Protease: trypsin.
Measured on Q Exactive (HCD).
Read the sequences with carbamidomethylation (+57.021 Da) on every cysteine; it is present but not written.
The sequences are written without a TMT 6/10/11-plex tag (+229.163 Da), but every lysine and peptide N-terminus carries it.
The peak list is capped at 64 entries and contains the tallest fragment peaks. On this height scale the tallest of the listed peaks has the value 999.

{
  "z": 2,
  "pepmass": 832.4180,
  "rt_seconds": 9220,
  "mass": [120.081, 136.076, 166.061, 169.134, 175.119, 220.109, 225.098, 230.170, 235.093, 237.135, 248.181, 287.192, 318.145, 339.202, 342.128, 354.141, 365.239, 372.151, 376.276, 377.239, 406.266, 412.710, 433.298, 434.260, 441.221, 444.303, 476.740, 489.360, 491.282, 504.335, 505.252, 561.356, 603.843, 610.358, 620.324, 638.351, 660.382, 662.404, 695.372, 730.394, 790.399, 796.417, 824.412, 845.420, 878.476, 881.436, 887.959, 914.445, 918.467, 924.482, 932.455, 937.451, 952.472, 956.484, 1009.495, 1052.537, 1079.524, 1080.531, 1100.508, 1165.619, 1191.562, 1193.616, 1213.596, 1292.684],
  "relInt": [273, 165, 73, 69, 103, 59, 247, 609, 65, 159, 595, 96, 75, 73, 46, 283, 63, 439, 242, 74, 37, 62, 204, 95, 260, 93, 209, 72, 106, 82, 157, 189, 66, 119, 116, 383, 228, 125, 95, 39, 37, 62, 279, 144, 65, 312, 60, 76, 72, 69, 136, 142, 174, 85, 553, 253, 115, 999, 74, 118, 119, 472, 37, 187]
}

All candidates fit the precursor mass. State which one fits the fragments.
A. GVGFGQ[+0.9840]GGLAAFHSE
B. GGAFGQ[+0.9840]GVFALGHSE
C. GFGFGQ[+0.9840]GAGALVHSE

C, i.e. GFGFGQ[+0.9840]GAGALVHSE. b and y ion matches: 4 for A, 4 for B and 14 for C.

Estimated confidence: near certain, 99%
Fragment matches: {"b10": 1080.531, "cleaved tag": 230.170, "b9": 1009.495, "b11": 1193.616, "y3": 372.151, "b4": 638.351, "b7": 881.436, "y3-H2O": 354.141, "b6": 824.412, "Imm-F": 120.081, "a10": 1052.537, "int(HS)": 225.098, "b12": 1292.684, "b8": 952.472, "int(VH)": 237.135, "a4": 610.358, "a11": 1165.619, "b3": 491.282, "b1": 287.192, "b5": 695.372, "b2": 434.260, "a8": 924.482, "y2": 235.093, "a6": 796.417, "a2": 406.266}